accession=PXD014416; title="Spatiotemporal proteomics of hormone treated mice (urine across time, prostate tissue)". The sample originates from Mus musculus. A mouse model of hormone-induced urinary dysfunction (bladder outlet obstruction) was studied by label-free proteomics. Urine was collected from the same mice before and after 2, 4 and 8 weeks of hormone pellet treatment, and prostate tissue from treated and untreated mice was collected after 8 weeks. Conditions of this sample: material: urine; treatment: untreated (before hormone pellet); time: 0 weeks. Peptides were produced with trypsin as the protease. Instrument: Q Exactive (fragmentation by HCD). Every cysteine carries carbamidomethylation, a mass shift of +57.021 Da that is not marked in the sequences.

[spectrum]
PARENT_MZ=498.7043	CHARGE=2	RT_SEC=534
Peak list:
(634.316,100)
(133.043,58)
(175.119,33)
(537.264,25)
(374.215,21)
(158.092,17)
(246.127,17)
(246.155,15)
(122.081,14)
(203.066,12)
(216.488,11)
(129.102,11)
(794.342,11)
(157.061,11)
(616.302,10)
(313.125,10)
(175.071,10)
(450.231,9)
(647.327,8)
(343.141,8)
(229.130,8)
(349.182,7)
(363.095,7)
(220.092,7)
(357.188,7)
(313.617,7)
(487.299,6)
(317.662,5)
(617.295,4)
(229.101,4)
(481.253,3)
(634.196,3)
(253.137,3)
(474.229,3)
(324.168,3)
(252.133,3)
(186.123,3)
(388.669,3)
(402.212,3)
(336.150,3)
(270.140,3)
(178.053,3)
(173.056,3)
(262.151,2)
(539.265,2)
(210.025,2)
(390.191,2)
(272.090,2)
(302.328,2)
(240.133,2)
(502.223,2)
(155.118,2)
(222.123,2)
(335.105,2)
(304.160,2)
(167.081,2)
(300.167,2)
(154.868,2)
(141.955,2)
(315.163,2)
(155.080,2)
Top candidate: SDCPSTSSR [99%]
Chemical formula: C36H61N13O18S | Precursor mass error: -3.8 ppm | Matched intensity: 58% | Bonds covered: 7 of 8 | From protein: Pro-epidermal growth factor (Egf, P01132) | Position in protein: 886-894 | Organism: Mus musculus | Order not fixed by the main ion series: S1-D2
Peak assignments:
y1	175.119
y2	262.151
y3	349.182
y4	450.231
y5	537.264
y6	634.316
y6(2+)	317.662
y7	794.342
b2	203.066
b3	363.095
y1-17	158.092
y6-18	616.302
y6-17	617.295
y7-18(2+)	388.669
a2	175.071
a3	335.105
imm C(cam)	133.043